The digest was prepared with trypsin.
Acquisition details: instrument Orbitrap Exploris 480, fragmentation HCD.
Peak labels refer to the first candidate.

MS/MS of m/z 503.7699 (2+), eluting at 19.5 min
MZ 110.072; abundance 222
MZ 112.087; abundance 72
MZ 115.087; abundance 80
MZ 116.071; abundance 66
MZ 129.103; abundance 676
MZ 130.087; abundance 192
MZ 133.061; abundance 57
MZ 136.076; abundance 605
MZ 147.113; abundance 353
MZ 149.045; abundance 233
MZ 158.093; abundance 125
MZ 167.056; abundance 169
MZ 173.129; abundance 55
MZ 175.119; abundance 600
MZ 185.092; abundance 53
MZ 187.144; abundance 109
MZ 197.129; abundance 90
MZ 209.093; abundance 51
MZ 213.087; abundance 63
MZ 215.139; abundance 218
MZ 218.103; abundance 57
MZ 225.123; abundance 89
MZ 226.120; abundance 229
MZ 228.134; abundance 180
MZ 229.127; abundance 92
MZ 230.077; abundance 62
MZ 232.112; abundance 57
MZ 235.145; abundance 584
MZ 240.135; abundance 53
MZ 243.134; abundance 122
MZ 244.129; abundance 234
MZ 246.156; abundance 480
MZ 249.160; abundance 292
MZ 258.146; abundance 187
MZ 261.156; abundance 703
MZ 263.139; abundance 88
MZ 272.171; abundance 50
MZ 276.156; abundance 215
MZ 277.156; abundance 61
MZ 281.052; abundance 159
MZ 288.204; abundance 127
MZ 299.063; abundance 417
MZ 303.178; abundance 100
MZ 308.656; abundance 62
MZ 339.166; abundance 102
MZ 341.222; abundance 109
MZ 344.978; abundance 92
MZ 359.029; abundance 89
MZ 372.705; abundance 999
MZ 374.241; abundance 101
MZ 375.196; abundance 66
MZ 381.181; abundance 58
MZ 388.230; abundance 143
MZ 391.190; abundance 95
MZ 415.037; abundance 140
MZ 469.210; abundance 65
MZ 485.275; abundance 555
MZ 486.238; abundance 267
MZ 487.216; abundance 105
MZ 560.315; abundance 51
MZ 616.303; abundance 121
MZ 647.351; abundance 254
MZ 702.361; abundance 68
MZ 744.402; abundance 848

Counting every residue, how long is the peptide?
Residue count: 8.

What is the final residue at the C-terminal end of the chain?
Lysine, written K.

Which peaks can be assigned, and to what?
112.087,R-NH3 immonium
129.103,y1-H2O
130.087,y1-NH3
136.076,Y immonium
147.113,y1
235.145,a2
263.139,b2
372.705,y6++
560.315,y4
647.351,y5
744.402,y6

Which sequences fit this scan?
  YVPSEQRK, probability 90%

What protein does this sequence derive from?
Large ribosomal subunit protein eL6 (A0A8R2C754), residues 222 to 229; the same sequence is also encoded elsewhere (other genes: 1).